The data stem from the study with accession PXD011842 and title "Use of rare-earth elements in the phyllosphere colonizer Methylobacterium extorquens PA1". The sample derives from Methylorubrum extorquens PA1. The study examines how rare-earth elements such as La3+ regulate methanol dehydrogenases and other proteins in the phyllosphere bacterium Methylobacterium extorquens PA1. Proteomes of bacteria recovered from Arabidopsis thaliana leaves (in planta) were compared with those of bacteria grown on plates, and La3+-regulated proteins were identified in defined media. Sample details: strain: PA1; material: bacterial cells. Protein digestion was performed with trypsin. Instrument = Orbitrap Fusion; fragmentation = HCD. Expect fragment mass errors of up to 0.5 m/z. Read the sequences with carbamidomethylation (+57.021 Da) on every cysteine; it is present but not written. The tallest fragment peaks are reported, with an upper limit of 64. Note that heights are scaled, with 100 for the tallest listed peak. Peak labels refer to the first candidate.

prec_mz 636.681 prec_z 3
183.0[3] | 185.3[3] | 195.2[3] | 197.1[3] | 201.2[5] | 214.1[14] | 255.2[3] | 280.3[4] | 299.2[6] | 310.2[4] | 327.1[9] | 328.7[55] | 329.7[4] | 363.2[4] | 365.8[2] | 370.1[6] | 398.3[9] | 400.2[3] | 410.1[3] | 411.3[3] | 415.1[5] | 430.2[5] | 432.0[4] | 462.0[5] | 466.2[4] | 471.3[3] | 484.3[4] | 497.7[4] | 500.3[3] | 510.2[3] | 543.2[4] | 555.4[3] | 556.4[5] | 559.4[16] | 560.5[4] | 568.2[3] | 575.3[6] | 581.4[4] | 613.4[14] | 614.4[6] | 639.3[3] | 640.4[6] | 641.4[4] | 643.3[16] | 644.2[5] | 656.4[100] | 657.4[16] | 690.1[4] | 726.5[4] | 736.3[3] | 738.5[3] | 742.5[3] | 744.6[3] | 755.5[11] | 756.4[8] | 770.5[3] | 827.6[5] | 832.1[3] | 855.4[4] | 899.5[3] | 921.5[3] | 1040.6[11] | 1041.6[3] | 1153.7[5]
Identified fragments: 214.1 [b3]; 327.1 [b4]; 328.7 [y6^2]; 363.2 [y3]; 398.3 [b5]; 559.4 [y5]; 560.5 [y5 13C]; 656.4 [y6]; 657.4 [y6 13C]; 755.5 [y7 or b8]; 1040.6 [b11]; 1041.6 [b11 13C]
Call: AAALAPMEGLDLVPPVTSR (confidence 99%)
Mods: none
Molecular formula: C84H142N22O26S
Intensity explained: 53%
Bond coverage: 7 of 18
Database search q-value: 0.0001
Taxon: Methylorubrum extorquens
Precursor neutral mass: 1907.021 Da
Order not fixed by the main ion series: P6-D11, L12-V13, P15-V16, T17-R19